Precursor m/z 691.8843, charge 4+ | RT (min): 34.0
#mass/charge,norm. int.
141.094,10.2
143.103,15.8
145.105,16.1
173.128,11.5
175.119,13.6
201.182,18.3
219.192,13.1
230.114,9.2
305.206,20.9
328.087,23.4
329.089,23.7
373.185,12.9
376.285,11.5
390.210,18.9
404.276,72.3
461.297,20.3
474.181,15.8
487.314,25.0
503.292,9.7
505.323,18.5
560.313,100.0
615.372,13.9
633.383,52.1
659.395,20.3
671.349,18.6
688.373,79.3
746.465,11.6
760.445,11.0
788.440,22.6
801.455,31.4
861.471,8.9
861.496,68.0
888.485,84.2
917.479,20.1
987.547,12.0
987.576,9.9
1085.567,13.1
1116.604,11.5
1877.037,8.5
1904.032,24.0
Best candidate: [+304.2054]-VTQLDPK[+304.2054]EEEVSLQGINTR
Posterior probability: 0.99
Calculated mass: 2763.5228 Da; Error: -5.3 ppm; Matched intensity: 76%; Backbone bonds with an ion: 15 of 18; Protein's organism: Mus musculus; Order taken from the database: P6-E8, N17-T18
Identified fragments: 175.119 -> y1; 390.210 -> y3; 503.292 -> y4; 560.313 -> y5; 688.373 -> y6; 801.455 -> y7; 888.485 -> y8; 987.547 -> y9; 1116.604 -> y10; 1904.032 -> y14; 404.276 -> b1; 505.323 -> b2; 633.383 -> b3; 746.465 -> b4; 861.496 -> b5; 760.445 -> b8++; 1877.037 -> b11; 373.185 -> y3-NH3; 671.349 -> y6-NH3; 487.314 -> b2-H2O; 615.372 -> b3-H2O; 376.285 -> a1; 230.114 -> internal-TQ; 788.440 -> internal-PK[+304.2054]EE; 917.479 -> internal-PK[+304.2054]EEE

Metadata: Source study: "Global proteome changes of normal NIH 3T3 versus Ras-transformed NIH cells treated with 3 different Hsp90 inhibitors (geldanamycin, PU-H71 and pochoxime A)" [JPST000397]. Sample from Mus musculus. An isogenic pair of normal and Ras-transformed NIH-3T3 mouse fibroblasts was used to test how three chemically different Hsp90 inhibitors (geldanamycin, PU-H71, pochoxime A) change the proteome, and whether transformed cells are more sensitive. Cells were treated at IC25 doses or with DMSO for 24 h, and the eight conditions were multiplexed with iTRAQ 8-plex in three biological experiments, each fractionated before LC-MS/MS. Conditions of this sample: material: cultured fibroblast cells; time: 24 h treatment; medium: DMEM with 10% fetal bovine serum; mixed in run: normal NIH-3T3 and Ras-transformed NIH-3T3 cells treated with vehicle (DMSO), geldanamycin, PU-H71 or pochoxime A. Cleaved with trypsin. These spectra were measured on TripleTOF 5600.